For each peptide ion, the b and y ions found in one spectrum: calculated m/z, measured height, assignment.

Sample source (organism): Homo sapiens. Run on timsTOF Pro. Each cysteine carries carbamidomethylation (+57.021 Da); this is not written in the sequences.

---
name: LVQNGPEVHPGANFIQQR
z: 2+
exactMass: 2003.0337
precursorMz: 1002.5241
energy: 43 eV
peakList:
  837.446: 100  # b8
  933.490: 14  # y8
  974.505: 55  # b9
  1030.543: 58  # y9
  1167.602: 11  # y10

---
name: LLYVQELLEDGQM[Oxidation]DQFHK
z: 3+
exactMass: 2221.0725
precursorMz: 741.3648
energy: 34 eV
peakList:
  227.175: 45  # b2
  390.239: 20  # b3
  431.240: 49  # y3
  475.213: 35  # y7(2+)
  489.307: 34  # b4
  559.299: 67  # y4
  561.238: 43  # y9(2+)
  617.366: 35  # b5
  625.759: 56  # y10(2+)
  674.326: 54  # y5
  682.301: 74  # y11(2+)
  738.843: 47  # y12(2+)
  746.408: 41  # b6
  803.364: 68  # y13(2+)
  821.361: 19  # y6
  859.492: 49  # b7
  867.394: 45  # y14(2+)
  916.928: 64  # y15(2+)
  949.420: 38  # y7
  998.459: 100  # y16(2+)
  1006.441: 72  # y8
  1055.001: 73  # y17(2+)
  1121.468: 46  # y9
  1250.511: 25  # y10
  1363.595: 47  # y11

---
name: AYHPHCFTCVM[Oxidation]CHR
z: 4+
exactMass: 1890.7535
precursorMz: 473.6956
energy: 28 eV
peakList:
  312.178: 43  # y2
  372.167: 85  # b3
  383.658: 72  # b6(2+)
  439.675: 80  # y6(2+)
  472.209: 86  # y3
  490.199: 63  # y7(2+)
  606.278: 38  # b5
  619.244: 44  # y4
  712.278: 100  # y10(2+)
  718.312: 40  # y5
  760.804: 73  # y11(2+)
  766.309: 70  # b6
  829.334: 79  # y12(2+)
  878.343: 65  # y6
  979.391: 56  # y7
  1014.425: 48  # b8

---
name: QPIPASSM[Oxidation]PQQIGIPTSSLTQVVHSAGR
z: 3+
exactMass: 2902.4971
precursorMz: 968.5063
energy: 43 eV
peakList:
  226.119: 22  # b2
  303.178: 27  # y3
  339.203: 62  # b3
  390.210: 26  # y4
  427.236: 52  # y8(2+)
  477.759: 46  # y9(2+)
  527.268: 52  # y5
  621.333: 12  # y12(2+)
  626.337: 24  # y6
  671.857: 46  # y13(2+)
  720.384: 100  # y14(2+)
  725.405: 12  # y7
  776.926: 33  # y15(2+)
  805.436: 47  # y16(2+)
  828.392: 10  # b8
  853.464: 10  # y8
  861.979: 27  # y17(2+)
  925.445: 11  # b9
  926.008: 23  # y18(2+)
  954.512: 10  # y9
  990.037: 38  # y19(2+)
  1038.563: 32  # y20(2+)
  1053.503: 17  # b10
  1067.596: 13  # y10
  1112.081: 16  # y21(2+)
  1154.628: 5  # y11
  1155.597: 16  # y22(2+)
  1181.562: 32  # b11
  1199.113: 5  # y23(2+)
  1241.660: 11  # y12
  1283.158: 5  # y25(2+)
  1301.171: 23  # b25(2+)
  1339.700: 23  # y26(2+)
  1342.707: 21  # y13
  1351.667: 16  # b13
  1439.760: 20  # y14
  1464.752: 26  # b14

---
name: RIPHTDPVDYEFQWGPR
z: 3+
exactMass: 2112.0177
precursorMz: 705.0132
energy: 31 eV
peakList:
  252.656: 31  # b4(2+)
  272.172: 29  # y2
  303.180: 25  # b5(2+)
  329.193: 32  # y3
  360.693: 70  # b6(2+)
  367.245: 21  # b3
  409.219: 75  # b7(2+)
  458.754: 38  # b8(2+)
  460.225: 29  # y7(2+)
  504.304: 16  # b4
  515.273: 48  # y4
  516.267: 100  # b9(2+)
  541.756: 39  # y8(2+)
  597.799: 33  # b10(2+)
  605.352: 26  # b5
  643.331: 54  # y5
  662.320: 19  # b11(2+)
  697.330: 26  # y11(2+)
  720.379: 46  # b6
  735.854: 50  # b12(2+)
  790.399: 18  # y6
  799.884: 26  # b13(2+)
  805.368: 33  # y13(2+)
  892.923: 20  # b14(2+)
  916.500: 31  # b8
  919.442: 36  # y7
  921.434: 24  # b15(2+)
  922.424: 4  # y15(2+)
  1031.527: 15  # b9
  1082.505: 10  # y8
  1194.590: 9  # b10
  1197.532: 30  # y9
  1296.601: 17  # y10
  1323.633: 17  # b11
  1393.654: 4  # y11